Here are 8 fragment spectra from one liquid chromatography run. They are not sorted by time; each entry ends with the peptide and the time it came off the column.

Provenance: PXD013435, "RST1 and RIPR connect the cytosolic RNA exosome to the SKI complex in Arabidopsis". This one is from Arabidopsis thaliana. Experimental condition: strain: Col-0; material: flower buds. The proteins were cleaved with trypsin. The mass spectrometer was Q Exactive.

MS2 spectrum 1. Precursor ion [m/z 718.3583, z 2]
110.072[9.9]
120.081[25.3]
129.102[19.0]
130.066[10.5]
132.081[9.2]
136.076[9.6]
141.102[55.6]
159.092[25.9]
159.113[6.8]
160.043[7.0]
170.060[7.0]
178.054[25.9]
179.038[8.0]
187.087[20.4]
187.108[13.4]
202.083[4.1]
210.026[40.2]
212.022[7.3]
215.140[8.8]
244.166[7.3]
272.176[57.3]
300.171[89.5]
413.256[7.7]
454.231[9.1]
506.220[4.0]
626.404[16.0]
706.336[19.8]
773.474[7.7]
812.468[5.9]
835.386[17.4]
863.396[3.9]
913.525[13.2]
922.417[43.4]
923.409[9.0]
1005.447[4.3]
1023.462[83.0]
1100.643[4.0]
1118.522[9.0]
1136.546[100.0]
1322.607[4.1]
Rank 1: LWLTSESLRDSE 99%
Ion assignments:
y4: 506.220
y6: 706.336
y7: 835.386
y8: 922.417
y9: 1023.462
y10: 1136.546
y11: 1322.607
b2: 300.171
b3: 413.256
y9-H2O: 1005.447
y10-H2O: 1118.522
a2: 272.176
int(LT): 215.140
imm. W: 159.092
RT (min): 110.0

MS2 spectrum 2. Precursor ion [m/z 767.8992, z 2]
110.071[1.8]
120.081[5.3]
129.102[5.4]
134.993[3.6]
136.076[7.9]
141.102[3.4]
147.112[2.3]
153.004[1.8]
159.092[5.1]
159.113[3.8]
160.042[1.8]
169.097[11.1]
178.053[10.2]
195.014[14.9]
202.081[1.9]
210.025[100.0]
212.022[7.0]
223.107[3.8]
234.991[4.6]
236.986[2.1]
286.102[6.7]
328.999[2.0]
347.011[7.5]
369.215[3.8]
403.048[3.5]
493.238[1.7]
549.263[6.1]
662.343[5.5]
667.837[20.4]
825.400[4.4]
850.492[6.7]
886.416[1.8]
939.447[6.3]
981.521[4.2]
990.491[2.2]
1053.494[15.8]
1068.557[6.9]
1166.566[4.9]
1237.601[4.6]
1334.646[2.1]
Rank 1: LSPAINNYLSEASR 99%
Ion assignments:
y5: 549.263
y6: 662.343
y7: 825.400
y8: 939.447
y9: 1053.494
y10: 1166.566
y11: 1237.601
y12: 1334.646
y12++: 667.837
b4: 369.215
imm. Y: 136.076
RT (min): 104.1

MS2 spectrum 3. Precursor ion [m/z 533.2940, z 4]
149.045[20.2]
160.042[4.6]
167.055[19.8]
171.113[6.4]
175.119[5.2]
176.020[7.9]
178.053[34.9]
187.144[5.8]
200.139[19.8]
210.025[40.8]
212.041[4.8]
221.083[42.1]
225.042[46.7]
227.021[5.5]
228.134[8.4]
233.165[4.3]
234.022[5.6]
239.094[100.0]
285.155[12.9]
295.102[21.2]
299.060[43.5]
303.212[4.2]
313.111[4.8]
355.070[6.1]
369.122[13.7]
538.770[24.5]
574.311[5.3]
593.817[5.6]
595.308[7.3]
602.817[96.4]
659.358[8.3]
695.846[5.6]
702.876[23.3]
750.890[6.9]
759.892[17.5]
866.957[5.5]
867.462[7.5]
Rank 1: AVNITINSIGTELTREDRK 99%
Ion assignments:
y2: 303.212
y9++: 574.311
y10++: 602.817
y11++: 659.358
y12++: 702.876
y13++: 759.892
y15++: 866.957
b2: 171.113
b3: 285.155
y10-H2O++: 593.817
y13-H2O++: 750.890
y15++ 13C: 867.462
RT (min): 105.8

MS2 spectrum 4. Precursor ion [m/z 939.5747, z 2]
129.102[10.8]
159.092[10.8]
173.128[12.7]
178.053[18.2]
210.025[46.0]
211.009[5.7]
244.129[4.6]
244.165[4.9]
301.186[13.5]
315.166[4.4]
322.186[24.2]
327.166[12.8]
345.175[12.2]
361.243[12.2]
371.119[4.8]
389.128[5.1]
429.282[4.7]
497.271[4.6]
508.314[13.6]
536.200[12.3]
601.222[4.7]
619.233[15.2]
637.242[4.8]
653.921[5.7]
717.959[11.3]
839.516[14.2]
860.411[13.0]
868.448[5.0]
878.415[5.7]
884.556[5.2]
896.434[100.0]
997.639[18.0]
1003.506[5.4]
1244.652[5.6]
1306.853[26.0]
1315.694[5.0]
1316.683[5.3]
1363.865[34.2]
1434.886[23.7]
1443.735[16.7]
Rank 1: TVSGVAGPLVILDKVKGPK 99%
Ion assignments:
y2: 244.165
y3: 301.186
y4: 429.282
y8: 884.556
y9: 997.639
y12: 1306.853
y12++: 653.921
y13: 1363.865
y14++: 717.959
y17++: 839.516
b4: 345.175
y1-H2O: 129.102
b4-H2O: 327.166
b6-H2O: 497.271
a2: 173.128
int(VSG): 244.129
int(SGVA): 315.166
RT (min): 107.5

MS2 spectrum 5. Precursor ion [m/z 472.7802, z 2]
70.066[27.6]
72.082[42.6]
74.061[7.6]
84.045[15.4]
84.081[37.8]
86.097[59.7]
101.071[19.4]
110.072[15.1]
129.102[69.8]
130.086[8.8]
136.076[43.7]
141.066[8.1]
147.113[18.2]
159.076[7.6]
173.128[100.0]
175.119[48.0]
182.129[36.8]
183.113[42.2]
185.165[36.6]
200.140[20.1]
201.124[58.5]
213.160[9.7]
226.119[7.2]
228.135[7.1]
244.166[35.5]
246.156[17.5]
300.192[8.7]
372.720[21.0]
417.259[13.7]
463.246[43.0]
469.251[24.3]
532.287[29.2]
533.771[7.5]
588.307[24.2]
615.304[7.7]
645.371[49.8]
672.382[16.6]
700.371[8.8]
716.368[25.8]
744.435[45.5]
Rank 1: SLVLDNKR 98%
Ion assignments:
y1: 175.119
y3: 417.259
y4: 532.287
y5: 645.371
y6: 744.435
y6++: 372.720
b2: 201.124
b3: 300.192
b2-H2O: 183.113
a2: 173.128
int(LV-CO): 185.165
int(LV): 213.160
imm. V: 72.082
imm. K-NH3: 84.081
imm. L/I: 86.097
RT (min): 33.8

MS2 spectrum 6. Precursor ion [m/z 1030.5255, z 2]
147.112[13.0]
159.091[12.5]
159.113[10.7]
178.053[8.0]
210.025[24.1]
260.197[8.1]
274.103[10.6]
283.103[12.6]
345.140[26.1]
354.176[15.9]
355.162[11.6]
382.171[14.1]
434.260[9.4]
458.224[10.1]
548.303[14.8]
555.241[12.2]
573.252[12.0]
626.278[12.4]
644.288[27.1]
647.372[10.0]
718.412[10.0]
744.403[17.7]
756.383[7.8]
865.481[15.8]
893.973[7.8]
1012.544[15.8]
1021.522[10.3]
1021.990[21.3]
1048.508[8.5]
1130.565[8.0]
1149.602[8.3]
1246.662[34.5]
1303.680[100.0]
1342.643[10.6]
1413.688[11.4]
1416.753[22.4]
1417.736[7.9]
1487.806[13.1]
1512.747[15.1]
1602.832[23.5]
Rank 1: SGEALDAIGPHFFAVNSSLK 99%
Ion assignments:
y1: 147.112
y2: 260.197
y4: 434.260
y5: 548.303
y6: 647.372
y7: 718.412
y8: 865.481
y9: 1012.544
y10: 1149.602
y11: 1246.662
y12: 1303.680
y13: 1416.753
y14: 1487.806
y14++: 744.403
y15: 1602.832
y17++: 893.973
b3: 274.103
b4: 345.140
b5: 458.224
b6: 573.252
b7: 644.288
b11: 1048.508
b13: 1342.643
b14: 1413.688
b15: 1512.747
b6-H2O: 555.241
b7-H2O: 626.278
precursor-H2O++: 1021.522
RT (min): 126.8

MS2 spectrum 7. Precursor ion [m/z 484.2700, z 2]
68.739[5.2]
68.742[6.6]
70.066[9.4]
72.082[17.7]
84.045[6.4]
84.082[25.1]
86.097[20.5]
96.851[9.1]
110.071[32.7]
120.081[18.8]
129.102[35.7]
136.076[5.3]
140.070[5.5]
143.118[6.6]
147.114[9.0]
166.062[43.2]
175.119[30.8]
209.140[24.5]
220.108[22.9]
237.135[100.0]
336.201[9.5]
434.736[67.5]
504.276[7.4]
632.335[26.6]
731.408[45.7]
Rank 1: VHVQSIER 99%
Ion assignments:
y1: 175.119
y4: 504.276
y5: 632.335
y6: 731.408
y7++: 434.736
b2: 237.135
b3: 336.201
a2: 209.140
imm. V: 72.082
imm. E-H2O: 84.045
imm. L/I: 86.097
imm. H: 110.071
RT (min): 33.0

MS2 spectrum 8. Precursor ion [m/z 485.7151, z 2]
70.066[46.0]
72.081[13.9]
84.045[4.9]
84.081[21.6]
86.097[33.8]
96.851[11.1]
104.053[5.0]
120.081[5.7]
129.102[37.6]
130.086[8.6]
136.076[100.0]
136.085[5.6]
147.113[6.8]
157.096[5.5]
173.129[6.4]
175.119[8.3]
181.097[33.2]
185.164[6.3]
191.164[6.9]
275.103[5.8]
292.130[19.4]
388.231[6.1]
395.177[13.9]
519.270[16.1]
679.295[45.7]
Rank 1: YQC(cam)MVNR 98%
Ion assignments:
y1: 175.119
y3: 388.231
y4: 519.270
y5: 679.295
b2: 292.130
b2-NH3: 275.103
imm. V: 72.081
imm. Q-NH3: 84.045
imm. M: 104.053
imm. Y: 136.076
RT (min): 40.2